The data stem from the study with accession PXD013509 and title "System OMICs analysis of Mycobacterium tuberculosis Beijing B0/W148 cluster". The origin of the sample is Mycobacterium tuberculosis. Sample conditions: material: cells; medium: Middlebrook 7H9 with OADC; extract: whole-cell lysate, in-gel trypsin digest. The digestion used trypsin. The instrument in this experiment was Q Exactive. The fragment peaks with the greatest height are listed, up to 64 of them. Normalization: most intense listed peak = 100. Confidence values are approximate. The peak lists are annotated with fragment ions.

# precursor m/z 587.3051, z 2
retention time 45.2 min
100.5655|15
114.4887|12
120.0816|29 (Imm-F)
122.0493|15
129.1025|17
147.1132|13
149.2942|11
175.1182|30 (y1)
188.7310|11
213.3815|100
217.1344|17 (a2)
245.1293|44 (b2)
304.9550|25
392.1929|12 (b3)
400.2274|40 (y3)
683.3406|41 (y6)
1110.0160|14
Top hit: FPFVPADPQR - 99%
Chemical formula: C56H80N14O14
Theoretical neutral mass: 1172.5978 Da
Precursor mass error: -1.9 ppm
Share of listed intensity explained: 48%
Backbone bonds with an ion: 5 of 9
Protein: Glutamine-dependent NAD(+) synthetase (nadE, P9WJJ3)
Residues: 326-335
Protein's organism: Mycobacterium tuberculosis
Measured neutral mass: 1172.596 Da
Residues whose order the peaks leave open: F1-P2, P5-D7, P8-Q9